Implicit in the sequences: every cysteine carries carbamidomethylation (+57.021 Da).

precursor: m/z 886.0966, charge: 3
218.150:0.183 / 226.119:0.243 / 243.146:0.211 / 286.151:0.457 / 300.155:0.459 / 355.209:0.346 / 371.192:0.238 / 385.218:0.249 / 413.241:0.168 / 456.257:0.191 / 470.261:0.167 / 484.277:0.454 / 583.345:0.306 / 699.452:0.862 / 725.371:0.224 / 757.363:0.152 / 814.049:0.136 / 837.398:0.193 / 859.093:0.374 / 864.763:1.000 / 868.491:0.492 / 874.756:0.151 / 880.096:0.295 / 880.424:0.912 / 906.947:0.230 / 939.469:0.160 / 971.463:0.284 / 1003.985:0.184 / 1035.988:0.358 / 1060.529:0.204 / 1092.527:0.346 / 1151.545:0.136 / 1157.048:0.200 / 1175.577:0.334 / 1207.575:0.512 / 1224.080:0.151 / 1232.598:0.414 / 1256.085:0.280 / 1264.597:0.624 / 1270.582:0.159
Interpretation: KNTELEEWLRQEM[Oxidation]EVQNQHAK
Confidence in the match: 0.99
PTMs: oxidation on M13 | Theoretical neutral mass: 2655.2711 Da | Error: -1.2 ppm | Intensity explained: 60% | Backbone bonds with an ion: 11 of 20 | Neutral mass: 2655.268 Da
Labelled peaks: y2 at 218.150; b2-17 at 226.119; b2 at 243.146; y3 at 355.209; y6 at 725.371; y12(2+) at 757.363; precursor-64(3+) at 864.763; precursor-18(3+) at 880.096; precursor-17(3+) at 880.424; y14(2+) at 906.947; y15-64(2+) at 939.469; y15(2+) at 971.463; y16-64(2+) at 1003.985; y16(2+) at 1035.988; y17-64(2+) at 1060.529; y17(2+) at 1092.527; b18(2+) at 1151.545; y18(2+) at 1157.048; y19-64(2+) at 1175.577; y19(2+) at 1207.575; y20-64(2+) at 1232.598; y20-17(2+) at 1256.085; y20(2+) at 1264.597

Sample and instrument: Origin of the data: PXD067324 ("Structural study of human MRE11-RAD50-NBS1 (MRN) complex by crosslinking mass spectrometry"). The specimen is from Homo sapiens. Recorded for this sample: material: purified recombinant MRN complex with ATM and DNA; strain: Expi293F (expression host); treatment: BS3 crosslinking with 80 bp dsDNA, ATP and ATM; extract: in-gel trypsin digest. Enzyme: trypsin. Mass spectrometer used: Orbitrap Exploris 480. Multiply charged fragments may be listed at their singly charged m/z, since the data were charge-deconvoluted.